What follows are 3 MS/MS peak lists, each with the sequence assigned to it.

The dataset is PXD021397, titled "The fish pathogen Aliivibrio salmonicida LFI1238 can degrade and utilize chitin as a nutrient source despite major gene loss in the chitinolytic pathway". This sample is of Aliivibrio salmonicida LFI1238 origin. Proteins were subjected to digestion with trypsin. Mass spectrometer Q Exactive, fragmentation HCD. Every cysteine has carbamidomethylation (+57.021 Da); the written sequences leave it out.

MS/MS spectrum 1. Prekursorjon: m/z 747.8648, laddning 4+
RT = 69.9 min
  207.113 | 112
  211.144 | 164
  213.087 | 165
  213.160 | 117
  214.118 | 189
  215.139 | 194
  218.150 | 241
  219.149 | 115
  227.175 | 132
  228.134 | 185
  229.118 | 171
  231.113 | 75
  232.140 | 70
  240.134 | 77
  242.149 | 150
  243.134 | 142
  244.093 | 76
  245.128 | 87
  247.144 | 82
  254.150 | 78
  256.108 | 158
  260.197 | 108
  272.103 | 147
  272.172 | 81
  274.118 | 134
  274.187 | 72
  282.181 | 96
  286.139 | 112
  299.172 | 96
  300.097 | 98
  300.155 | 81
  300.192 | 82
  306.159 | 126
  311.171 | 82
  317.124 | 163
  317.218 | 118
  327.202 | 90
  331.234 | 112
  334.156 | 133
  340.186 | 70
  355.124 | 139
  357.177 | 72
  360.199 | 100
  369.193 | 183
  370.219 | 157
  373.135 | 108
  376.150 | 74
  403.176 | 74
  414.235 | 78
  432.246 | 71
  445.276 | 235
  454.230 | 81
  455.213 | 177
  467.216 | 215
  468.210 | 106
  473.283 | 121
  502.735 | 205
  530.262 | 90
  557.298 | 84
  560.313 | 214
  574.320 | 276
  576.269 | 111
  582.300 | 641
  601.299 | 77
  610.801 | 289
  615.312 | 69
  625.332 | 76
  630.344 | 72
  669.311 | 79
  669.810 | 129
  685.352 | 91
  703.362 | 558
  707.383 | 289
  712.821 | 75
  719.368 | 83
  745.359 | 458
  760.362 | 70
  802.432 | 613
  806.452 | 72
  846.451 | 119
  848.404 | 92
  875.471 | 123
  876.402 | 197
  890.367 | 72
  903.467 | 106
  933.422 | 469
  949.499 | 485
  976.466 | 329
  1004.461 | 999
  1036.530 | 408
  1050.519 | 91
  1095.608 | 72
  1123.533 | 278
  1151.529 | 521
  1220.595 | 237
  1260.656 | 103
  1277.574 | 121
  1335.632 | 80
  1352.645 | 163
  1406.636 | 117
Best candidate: NVRPDYMGAFWSLVNW[Oxidation]SFVEENLAK [firm, 99%]
Residues the ladder does not order: N1-V2, P4-D5, L13-V14, N15-W16, A24-K25
Peak annotations:
ion	m/z
int PD	213.087
int LV	213.160
b2	214.118
y2	218.150
int FV-28	219.149
int NL	228.134
int VE	229.118
int EN	244.093
int FV	247.144
int WS-18	256.108
int WS	274.118
int SLV-18	282.181
int NLA	299.172
int SLV	300.192
int FW-28	306.159
int NW[Oxidation]	317.124
int LVN	327.202
y3	331.234
int FW	334.156
int EEN-18	355.124
int ENL	357.177
b3	370.219
int EEN	373.135
int PDY	376.150
int SLVN	414.235
y4	445.276
b8(2+)	467.216
b9(2+)	502.735
y5-17	557.298
y5	574.320
b10(2+)	576.269
b5	582.300
y10-18(2+)	610.801
b11(2+)	669.311
y6-18	685.352
y6	703.362
b12(2+)	712.821
b6	745.359
b13-18(2+)	760.362
y7	802.432
a7	848.404
b7	876.402
b8	933.422
y8	949.499
a9	976.466
b9	1004.461
y9	1036.530
a10	1123.533
b10	1151.529
y10-18	1220.595
y11-17	1335.632
y11	1352.645
b12-18	1406.636

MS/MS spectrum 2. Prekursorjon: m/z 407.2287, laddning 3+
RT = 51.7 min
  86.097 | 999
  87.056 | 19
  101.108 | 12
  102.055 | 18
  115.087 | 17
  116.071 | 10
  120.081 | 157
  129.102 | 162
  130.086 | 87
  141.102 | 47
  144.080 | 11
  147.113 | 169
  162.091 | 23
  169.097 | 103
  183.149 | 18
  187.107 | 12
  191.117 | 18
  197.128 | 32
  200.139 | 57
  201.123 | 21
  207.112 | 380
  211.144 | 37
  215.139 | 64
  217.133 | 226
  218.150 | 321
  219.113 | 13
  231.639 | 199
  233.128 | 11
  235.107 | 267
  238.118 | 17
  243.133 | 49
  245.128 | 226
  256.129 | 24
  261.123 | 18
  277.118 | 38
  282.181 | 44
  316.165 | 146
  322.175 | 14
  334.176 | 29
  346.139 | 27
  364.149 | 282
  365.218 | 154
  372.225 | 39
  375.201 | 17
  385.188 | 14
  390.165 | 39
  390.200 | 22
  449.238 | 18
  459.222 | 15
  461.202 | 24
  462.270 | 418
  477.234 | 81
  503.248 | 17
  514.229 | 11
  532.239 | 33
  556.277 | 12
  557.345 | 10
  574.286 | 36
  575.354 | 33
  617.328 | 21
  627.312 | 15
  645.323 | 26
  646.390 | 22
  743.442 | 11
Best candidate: SFELPALPFAK [firm, 99%]
Residues the ladder does not order: S1-F2
Peak annotations:
ion	m/z
Imm-L/I	86.097
Imm-K	101.108
Imm-E	102.055
Imm-F	120.081
y1-18	129.102
y1-17	130.086
int PA-28	141.102
y1	147.113
int PA	169.097
int LP-28	183.149
int FA-28	191.117
y2-18	200.139
y2-17	201.123
a2	207.112
int LP	211.144
int EL-28	215.139
int PF-28	217.133
y2	218.150
int FA	219.113
y4(2+)	231.639
b2	235.107
int EL	243.133
int PF	245.128
int FE	277.118
int LPA	282.181
int PFA	316.165
b3-18	346.139
b3	364.149
y3	365.218
y7(2+)	372.225
int FEL	390.200
a4	449.238
b4-18	459.222
y4	462.270
b4	477.234
b5-18	556.277
b5	574.286
y5	575.354
a6	617.328
b6-18	627.312
b6	645.323
y6	646.390
y7	743.442

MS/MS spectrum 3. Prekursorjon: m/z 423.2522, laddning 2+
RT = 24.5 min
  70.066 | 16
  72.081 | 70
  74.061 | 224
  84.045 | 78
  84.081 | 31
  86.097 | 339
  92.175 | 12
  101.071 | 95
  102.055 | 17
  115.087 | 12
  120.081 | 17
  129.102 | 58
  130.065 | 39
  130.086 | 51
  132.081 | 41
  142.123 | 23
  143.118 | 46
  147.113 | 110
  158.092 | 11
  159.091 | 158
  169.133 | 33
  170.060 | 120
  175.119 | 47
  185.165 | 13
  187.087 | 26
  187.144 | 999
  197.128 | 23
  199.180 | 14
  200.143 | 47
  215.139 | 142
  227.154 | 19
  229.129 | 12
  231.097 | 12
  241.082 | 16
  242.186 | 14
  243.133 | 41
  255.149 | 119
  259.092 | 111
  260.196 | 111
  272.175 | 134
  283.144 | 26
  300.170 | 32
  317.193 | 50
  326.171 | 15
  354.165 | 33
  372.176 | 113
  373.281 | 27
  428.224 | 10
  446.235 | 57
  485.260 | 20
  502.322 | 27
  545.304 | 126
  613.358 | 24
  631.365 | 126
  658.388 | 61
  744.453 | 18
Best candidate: TLEEIIK [firm, 99%]
Residues the ladder does not order: none
Peak annotations:
ion	m/z
a1	74.061
Imm-E-18	84.045
Imm-K-17	84.081
Imm-L/I	86.097
Imm-E	102.055
y1-18	129.102
y1-17	130.086
y1	147.113
a2	187.144
b2-18	197.128
b2	215.139
int EE-28	231.097
int EE-18	241.082
y2-18	242.186
int LE	243.133
int EE	259.092
y2	260.196
b3-18	326.171
int LEE-18	354.165
int LEE	372.176
y3	373.281
int LEEI	485.260
y4	502.322
y5-18	613.358
y5	631.365
y6	744.453
Apparently also in the isolation window: WLVEAAR (2+), giving y1 175.119, b2 300.170, y3 317.193, y4 446.235, y5 545.304, y6 658.388